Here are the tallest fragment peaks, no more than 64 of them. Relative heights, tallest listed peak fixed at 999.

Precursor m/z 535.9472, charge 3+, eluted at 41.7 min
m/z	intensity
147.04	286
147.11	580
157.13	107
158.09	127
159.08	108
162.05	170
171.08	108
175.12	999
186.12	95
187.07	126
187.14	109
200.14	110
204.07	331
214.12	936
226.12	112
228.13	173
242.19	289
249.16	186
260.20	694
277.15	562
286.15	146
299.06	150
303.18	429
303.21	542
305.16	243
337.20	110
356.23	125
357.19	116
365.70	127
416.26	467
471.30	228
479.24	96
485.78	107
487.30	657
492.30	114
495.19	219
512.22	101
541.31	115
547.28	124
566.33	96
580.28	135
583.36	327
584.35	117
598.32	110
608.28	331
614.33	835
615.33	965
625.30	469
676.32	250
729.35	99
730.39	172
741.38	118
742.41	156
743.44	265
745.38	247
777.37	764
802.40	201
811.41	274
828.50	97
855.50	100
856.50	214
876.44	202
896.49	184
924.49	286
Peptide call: KGVAINM(ox)VTEEDKR
Conf.: 0.99
Other contenders: none
Formula: C66H116N20O24S
Theoretical neutral mass: 1604.8192 Da
Error: +0.4 ppm
Intensity explained: 24%
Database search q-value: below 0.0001
Protein match: RNA helicase (Eif4a1, F7F7A6)
Taxon: Rattus norvegicus
Precursor neutral mass: 1604.820 Da
Annotated peaks:
  158.09 y1-NH3
  175.12 y1
  186.12 b2
  228.13 int. GVA
  303.21 y2
  356.23 b4
  357.19 b7-NH3++
  365.70 b7++
  547.28 y4
  566.33 b6-NH3
  583.36 b6
  676.32 y5
  730.39 b7
  777.37 y6
  876.44 y7

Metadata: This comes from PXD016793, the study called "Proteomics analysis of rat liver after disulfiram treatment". The analysed material came from Rattus norvegicus. enzyme=trypsin. Mass spectrometer: Q Exactive. Fragmentation method: HCD.